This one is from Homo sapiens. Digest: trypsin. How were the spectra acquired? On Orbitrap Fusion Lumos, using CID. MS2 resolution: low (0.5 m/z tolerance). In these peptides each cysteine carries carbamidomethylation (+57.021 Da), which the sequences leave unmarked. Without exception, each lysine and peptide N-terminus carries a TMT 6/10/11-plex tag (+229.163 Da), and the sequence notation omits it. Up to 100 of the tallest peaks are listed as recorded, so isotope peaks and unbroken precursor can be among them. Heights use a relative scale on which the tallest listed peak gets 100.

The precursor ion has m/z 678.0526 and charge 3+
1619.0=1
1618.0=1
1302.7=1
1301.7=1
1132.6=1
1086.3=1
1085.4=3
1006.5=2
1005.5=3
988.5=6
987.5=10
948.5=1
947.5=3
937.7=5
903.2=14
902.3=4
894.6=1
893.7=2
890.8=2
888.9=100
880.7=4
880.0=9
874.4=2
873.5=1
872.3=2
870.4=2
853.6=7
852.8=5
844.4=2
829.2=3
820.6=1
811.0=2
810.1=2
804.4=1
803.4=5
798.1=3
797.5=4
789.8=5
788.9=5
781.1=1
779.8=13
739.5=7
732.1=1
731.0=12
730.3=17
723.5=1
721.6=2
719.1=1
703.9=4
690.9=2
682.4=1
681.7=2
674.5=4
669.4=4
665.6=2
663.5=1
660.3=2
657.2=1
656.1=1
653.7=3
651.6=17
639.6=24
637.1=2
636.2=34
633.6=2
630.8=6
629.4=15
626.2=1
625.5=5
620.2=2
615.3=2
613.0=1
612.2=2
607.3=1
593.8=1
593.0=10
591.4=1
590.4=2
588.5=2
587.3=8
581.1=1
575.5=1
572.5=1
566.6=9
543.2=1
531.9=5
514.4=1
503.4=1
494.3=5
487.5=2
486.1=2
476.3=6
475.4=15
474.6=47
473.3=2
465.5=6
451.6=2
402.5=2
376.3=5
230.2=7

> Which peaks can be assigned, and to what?
376.3,y1
402.5,b3^2+
465.5,y4-18^2+
474.6,y4^2+
494.3,b5-98^2+
531.9,y5^2+
566.6,y6-98^2+
587.3,b1
590.4,y3
615.3,y6^2+
630.8,y7-98^2+
730.3,b7-98^2+
779.8,b7^2+ or b8-98^2+
803.4,b3
804.4,b3 iso1
829.2,b8^2+
947.5,y4
948.5,y4 iso1
987.5,b5-98
988.5,b5-98 iso1
1085.4,b5
1086.3,b5 iso1

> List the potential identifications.
KSES(+79.97)DKDVK - 95%

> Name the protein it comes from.
Serine/arginine-rich splicing factor 11 (SRSF11, Q05519), residues 411 to 419.

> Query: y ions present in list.
y1, y3, y4, y5 and y6.

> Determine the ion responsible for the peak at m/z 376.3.
m/z 376.3 is y1: the last residue (K), charge 1+.

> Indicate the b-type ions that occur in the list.
b1, b3, b5 and b8.